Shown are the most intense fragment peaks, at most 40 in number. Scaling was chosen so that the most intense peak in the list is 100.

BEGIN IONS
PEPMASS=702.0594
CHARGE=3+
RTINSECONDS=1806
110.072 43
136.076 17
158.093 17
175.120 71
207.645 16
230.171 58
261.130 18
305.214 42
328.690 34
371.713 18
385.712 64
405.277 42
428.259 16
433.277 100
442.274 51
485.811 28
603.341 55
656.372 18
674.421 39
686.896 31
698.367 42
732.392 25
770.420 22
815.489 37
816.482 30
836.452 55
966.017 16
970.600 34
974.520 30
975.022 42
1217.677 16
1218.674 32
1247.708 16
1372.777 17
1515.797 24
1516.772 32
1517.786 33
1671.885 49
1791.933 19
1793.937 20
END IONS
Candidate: (+304.21)-QPSDSSIDK(+304.21)YVTR
Est. probability: 90%
Competing matches: n/a
PTMs: a TMTpro tag on the N-terminus and a TMTpro tag on K9 | Formula: C79[13C]14H152N20[15N]4O30 | Monoisotopic mass: 2103.1457 Da | Mass error: +5.1 ppm | Explained intensity: 38% | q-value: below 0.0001 | Organism: Mus musculus | Stretches of unproven order: P2-D4, S5-D8, K9-T12
Matched peaks:
mz,ion
433.277,b1
175.120,y1
836.452,y12++
1671.885,y12
405.277,a1
305.214,intact tag
970.600,y5
686.896,y9++
485.811,y5++
732.392,b4
158.093,y1-NH3
1372.777,y9
136.076,immonium Y

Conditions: In terms of species, the sample is from Mus musculus. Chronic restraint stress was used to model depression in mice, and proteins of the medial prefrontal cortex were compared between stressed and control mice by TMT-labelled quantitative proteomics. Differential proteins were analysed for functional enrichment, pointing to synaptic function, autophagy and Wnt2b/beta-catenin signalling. Experimental condition: material: medial prefrontal cortex. The proteins were cleaved with trypsin. Measured on Orbitrap Fusion Lumos.